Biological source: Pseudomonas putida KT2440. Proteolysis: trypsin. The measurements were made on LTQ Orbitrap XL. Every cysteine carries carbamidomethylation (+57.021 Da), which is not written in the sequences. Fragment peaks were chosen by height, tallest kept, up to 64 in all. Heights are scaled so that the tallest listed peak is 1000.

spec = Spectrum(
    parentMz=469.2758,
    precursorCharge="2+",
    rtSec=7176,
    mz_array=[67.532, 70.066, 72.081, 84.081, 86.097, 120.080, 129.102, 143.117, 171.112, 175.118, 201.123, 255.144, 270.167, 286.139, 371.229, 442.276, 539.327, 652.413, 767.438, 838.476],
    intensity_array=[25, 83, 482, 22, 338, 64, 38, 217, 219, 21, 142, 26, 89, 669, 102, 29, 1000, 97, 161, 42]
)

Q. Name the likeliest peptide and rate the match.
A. VADIPGLPR - 99%

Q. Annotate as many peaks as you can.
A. 175.118 is y(1) | 442.276 is y(4) | 539.327 is y(5) | 270.167 is y(5)++ | 652.413 is y(6) | 767.438 is y(7) | 838.476 is y(8) | 171.112 is b(2) | 286.139 is b(3) | 255.144 is y(2)-NH3 | 143.117 is a(2) | 70.066 is P immonium | 72.081 is V immonium | 86.097 is L/I immonium